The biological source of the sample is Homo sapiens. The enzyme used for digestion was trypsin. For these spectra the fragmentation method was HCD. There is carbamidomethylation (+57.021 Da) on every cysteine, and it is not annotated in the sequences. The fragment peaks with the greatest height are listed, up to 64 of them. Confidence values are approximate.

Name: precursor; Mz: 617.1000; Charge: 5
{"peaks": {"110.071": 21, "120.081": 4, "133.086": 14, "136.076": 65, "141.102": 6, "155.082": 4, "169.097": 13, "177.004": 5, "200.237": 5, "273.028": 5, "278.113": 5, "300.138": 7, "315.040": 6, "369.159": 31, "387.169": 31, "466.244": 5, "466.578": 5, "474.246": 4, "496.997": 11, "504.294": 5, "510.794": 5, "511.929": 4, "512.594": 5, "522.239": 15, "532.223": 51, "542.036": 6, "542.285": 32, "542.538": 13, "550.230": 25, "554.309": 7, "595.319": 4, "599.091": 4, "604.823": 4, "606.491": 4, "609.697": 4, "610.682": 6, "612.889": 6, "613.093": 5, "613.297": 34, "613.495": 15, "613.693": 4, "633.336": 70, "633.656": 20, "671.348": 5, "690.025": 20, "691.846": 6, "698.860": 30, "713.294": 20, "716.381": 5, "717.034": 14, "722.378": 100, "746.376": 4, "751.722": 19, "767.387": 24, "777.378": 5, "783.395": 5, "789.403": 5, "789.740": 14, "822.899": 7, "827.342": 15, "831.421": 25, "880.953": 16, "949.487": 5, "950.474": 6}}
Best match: [Carbamyl]-AGMSYYNSPGLHVQHMGTSHGITRPSPR - fairly high, 90%
Modified residues: carbamylation on the N-terminus
Molecular formula: C131H201N43O40S2
Monoisotopic mass: 3080.4457 Da
Intensity explained: 49%
Protein: Coiled-coil domain-containing protein 6 (CCDC6, Q16204)
Position in protein: 388-415
Species: Homo sapiens
Neutral mass: 3080.464 Da
Residues the ladder does not order: A1-Y6, N7-S8, G10-L11, H20-R28
Peak annotations: imm(H) at 110.07, imm(Y) at 136.08, PG internal at 155.08, YN internal at 278.11, y13(3+) at 466.24, y13(3+) 13C at 466.58, PGLHV internal at 504.29, y9(2+) at 510.79, y14(3+) at 511.93, y10(2+) at 554.31, y11(2+) at 604.82, precursor-18(5+) at 613.50, precursor-17(5+) at 613.69, y12(2+) at 633.34, y19(3+) at 690.03, y13(2+) at 698.86, y20(3+) at 722.38, y14(2+) at 767.39, y22(3+) at 789.40, y22(3+) 13C at 789.74, y15-17(2+) at 822.90, y15(2+) at 831.42, y16(2+) at 880.95, y17(2+) at 949.49